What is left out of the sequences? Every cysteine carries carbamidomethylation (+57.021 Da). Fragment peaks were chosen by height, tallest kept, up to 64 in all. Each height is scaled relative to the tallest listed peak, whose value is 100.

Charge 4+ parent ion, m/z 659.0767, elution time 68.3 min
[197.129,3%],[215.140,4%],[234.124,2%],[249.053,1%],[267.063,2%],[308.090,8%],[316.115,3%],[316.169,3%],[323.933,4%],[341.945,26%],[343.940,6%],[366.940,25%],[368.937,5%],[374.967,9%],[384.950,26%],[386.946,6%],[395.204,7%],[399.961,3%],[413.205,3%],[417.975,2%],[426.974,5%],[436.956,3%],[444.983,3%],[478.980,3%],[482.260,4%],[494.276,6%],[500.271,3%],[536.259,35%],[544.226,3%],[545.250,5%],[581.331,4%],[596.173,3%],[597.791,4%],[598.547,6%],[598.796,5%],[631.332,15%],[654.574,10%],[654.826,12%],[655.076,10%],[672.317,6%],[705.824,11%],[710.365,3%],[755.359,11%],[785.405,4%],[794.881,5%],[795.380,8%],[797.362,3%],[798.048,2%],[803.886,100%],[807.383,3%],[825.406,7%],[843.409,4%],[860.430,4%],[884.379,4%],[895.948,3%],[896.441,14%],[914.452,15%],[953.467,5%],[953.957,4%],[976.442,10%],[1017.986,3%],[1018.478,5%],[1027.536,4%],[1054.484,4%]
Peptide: ELKEVEDALPVTDREYDHVYGR
Estimated confidence: uncertain
Lower-ranked matches: EIKEVEDALPVTDREYDHVYGR, uncertain
Observed mass: 2632.278 Da
Labelled peaks (top candidate):
803.886: y13(2+)
536.259: y13(3+)
914.452: b8
631.332: y5
896.441: b8-H2O
654.826: precursor-NH3(4+)
755.359: y12(2+)
705.824: y11(2+)
655.076: precursor-NH3(4+)+i
654.574: precursor-H2O(4+)
795.380: y13-NH3(2+)
395.204: y3
825.406: b7-H2O
494.276: y4
598.547: y20(4+)
794.881: y13-H2O(2+)
598.796: y20(4+)+i
953.467: y16(2+)
843.409: b7
860.430: y14(2+)
1027.536: b9
581.331: b5-H2O
215.140: a2
482.260: b4-H2O
597.791: y9(2+)
316.169: y5(2+)
1017.986: y17(2+)
500.271: b4
197.129: int PV
895.948: y15(2+)
413.205: b7-H2O(2+)
710.365: b6-H2O
316.115: int EDA

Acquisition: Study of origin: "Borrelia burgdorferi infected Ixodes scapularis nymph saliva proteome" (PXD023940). Recorded for this sample: organism: Ixodes scapularis; material: saliva. Protease: trypsin. Source instrument: Q Exactive.